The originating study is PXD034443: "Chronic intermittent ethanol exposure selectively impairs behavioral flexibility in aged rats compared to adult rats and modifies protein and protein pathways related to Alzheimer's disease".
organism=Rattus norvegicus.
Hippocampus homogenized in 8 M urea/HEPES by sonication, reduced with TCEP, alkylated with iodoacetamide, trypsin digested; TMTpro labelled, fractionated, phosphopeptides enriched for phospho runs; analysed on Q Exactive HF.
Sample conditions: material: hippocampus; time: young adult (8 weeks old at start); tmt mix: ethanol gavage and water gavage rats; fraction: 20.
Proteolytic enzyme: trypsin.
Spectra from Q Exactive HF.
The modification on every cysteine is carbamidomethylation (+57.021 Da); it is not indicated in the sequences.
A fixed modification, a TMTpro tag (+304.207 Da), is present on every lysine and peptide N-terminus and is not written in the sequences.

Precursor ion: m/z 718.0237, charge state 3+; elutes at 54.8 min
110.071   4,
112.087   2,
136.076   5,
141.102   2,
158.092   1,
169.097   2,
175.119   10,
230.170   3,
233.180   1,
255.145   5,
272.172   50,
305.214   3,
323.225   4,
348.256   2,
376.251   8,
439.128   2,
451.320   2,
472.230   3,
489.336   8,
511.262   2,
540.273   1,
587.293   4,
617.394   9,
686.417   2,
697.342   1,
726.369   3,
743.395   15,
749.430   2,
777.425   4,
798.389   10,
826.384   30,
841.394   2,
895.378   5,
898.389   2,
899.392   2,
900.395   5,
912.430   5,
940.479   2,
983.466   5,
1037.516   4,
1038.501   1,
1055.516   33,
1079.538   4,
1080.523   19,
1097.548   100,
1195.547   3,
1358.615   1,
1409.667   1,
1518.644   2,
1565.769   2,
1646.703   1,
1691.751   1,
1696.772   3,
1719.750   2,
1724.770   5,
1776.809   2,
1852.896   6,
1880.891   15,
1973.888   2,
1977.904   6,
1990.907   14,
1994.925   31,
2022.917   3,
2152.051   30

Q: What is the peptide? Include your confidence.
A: ALQCYDPAADRWEPR - 99%

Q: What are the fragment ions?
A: {"y9": 1097.548, "y2": 272.172, "b6": 1055.516, "parent": 2152.051, "y9-NH3": 1080.523, "b13": 1880.891, "y5": 743.395, "y1": 175.119, "b3": 617.394, "b1": 376.251, "b2": 489.336, "a13": 1852.896, "y2-NH3": 255.145, "immonium Y": 136.076, "y8-NH3": 983.466, "y7-NH3": 912.430, "y9-H2O": 1079.538, "b4": 777.425, "y4": 587.293, "y5-NH3": 726.369, "y10-NH3": 1195.547, "whole tag": 305.214, "internal-RWE": 472.230, "y6-NH3": 841.394, "y14": 1776.809, "internal-PA-CO": 141.102, "internal-PAADR": 511.262, "b5": 940.479, "b11": 1565.769, "a1": 348.256, "immonium R-NH3": 112.087, "internal-CYD": 439.128, "internal-PA": 169.097, "a4": 749.430, "y12-NH3": 1518.644, "y9-H2O++": 540.273, "internal-PAADRW": 697.342, "y11-NH3": 1358.615, "b10": 1409.667, "y1-NH3": 158.092, "y13-NH3": 1646.703}